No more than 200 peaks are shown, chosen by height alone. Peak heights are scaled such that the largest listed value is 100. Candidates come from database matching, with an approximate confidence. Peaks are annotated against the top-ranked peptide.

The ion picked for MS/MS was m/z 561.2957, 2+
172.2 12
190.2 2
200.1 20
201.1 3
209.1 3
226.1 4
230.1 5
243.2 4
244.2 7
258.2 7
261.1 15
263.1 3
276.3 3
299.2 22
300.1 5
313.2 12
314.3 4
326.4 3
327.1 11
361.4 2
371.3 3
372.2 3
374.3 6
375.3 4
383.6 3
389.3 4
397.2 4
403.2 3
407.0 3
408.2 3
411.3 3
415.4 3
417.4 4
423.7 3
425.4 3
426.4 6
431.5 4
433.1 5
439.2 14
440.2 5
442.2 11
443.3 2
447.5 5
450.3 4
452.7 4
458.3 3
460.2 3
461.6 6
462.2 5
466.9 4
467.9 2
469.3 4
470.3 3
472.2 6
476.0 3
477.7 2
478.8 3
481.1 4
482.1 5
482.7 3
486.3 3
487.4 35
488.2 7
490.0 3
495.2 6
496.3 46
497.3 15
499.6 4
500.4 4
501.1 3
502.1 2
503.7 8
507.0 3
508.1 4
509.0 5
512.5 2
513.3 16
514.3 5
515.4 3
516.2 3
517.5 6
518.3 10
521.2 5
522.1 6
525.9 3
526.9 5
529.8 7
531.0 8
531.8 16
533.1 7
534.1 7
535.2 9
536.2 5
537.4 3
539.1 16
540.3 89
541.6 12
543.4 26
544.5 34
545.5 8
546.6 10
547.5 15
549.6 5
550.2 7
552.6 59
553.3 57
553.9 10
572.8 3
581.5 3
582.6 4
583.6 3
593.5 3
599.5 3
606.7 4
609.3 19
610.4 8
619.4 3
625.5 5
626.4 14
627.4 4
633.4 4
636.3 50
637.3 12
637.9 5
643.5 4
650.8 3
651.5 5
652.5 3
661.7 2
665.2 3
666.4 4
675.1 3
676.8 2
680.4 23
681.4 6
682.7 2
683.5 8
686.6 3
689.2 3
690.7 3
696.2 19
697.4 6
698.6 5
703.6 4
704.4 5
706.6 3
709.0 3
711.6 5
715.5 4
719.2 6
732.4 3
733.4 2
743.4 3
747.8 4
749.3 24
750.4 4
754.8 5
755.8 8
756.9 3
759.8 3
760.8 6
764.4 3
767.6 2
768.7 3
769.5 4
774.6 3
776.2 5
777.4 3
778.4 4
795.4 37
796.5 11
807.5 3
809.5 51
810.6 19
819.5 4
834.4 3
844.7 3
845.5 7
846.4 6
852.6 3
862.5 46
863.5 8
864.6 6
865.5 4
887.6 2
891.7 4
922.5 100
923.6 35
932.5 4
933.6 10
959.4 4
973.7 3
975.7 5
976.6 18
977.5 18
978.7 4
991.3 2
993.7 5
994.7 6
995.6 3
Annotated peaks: y3 at 439.2; y4 at 496.3; y5 at 609.3; y6 at 680.4; y7 at 809.5; y8 at 922.5; b2 at 200.1; b3 at 313.2; b4 at 442.2; b5 at 513.3; b6 at 626.4; a2 at 172.2; p-H2O²⁺ at 552.6; y3 isotope at 440.2; b4 isotope at 443.3; y4 isotope at 497.3; b5 isotope at 514.3; y5 isotope at 610.4; b6 isotope at 627.4; y6 isotope at 681.4; y7 isotope at 810.6; y8 isotope at 923.6
First choice: [+57.0215]-AAIEALGYEK - leaning
Precursor neutral mass: 1120.577 Da

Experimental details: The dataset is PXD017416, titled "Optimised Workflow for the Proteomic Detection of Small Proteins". Organism: Bacillus subtilis subsp. subtilis str. 168. Sample conditions: strain: 168 trp+; material: cells; extract: Lys-C digest; method: LTQ Orbitrap Elite, CID. Peptide fragmentation: CID. Fragment masses are of low resolution, good to about 0.5 m/z.